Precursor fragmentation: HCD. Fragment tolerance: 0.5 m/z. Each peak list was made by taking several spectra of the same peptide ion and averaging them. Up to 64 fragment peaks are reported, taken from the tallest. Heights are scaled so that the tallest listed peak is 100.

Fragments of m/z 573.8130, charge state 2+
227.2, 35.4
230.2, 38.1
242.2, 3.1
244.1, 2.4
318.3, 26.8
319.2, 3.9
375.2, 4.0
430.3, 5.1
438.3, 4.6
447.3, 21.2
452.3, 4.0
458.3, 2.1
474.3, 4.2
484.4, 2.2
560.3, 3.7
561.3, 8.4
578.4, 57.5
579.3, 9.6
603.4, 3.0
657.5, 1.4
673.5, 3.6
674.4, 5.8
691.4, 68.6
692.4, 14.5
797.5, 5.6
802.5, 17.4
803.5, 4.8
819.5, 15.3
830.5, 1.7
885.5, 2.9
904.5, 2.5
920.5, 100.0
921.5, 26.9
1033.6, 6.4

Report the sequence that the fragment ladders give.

Precursor m/z 573.8130 at 2+ works out to 1145.611 Da neutral mass.

From the C-terminus, the y series, with water plus one proton (19.018) as its origin:
y(n) 318.3: +299.3 = a mass that would fit L/I + W
y(n) 447.3: +129.0 = E
y(n) 578.4: +131.1 = M
y(n) 691.4: +113.0 = L/I
y(n) 819.5: +128.1 = K/Q
y(n) 920.5: +101.0 = T
y(n) 1033.6: +113.1 = L/I
The last y ion falls 113.0 short of MH+, which corresponds to L/I

That gives LLT(K/Q)LME{299.3}; these steps do not settle the rest. Mass does not tell L from I, so L stands for either.

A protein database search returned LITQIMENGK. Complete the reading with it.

NGK accounts for the 299.3 gap (calc. 299.159).
Peptide mass: 1145.611 Da (calculated).

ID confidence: 99%
Assignments: 227.2 [b2]; 318.3 [y3]; 430.3 [y4-17]; 438.3 [b4-18]; 447.3 [y4]; 560.3 [y5-18]; 561.3 [y5-17]; 578.4 [y5]; 579.3 [y5 iso1]; 673.5 [y6-18]; 674.4 [y6-17]; 691.4 [y6]; 692.4 [y6 iso1]; 802.5 [y7-17]; 803.5 [y7-17 iso1]; 819.5 [y7]; 920.5 [y8]; 921.5 [y8 iso1]; 1033.6 [y9]